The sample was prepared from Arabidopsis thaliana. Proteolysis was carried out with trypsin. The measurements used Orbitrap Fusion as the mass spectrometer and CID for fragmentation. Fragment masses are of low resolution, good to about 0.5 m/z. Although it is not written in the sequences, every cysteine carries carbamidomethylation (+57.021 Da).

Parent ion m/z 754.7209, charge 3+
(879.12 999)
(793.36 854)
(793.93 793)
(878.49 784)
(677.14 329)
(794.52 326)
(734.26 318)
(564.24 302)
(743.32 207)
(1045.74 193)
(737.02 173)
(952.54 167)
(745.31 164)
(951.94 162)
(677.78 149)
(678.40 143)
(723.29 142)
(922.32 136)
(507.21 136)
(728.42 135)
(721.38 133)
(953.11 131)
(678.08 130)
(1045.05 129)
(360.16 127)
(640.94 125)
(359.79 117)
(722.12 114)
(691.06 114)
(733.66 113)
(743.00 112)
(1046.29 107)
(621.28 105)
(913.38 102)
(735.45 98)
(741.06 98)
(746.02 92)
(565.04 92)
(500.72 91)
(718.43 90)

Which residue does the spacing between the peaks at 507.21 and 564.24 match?
Subtraction gives 57.03, which matches the residue mass of glycine (G) (57.02).

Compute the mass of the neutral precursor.
Multiplying (m/z − 1.00728) by 3 gives a neutral mass of 2261.141 Da.

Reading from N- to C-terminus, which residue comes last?
K = lysine.

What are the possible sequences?
(+42.01)-MDAFGIGSSLNQAPVTQDLKK (confident, 99%)

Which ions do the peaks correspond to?
* 621.28 = y11²⁺
* 677.78 = y12²⁺
* 721.38 = y13²⁺
* 793.36 = y15²⁺
* 878.49 = y17²⁺
* 951.94 = y18²⁺
* 1045.05 = y20²⁺
* 360.16 = b3
* 507.21 = b4
* 564.24 = b5
* 734.26 = b7
* 565.04 = b5 iso1
* 735.45 = b7 iso1

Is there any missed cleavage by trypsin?
The sequence shows 1: after K20.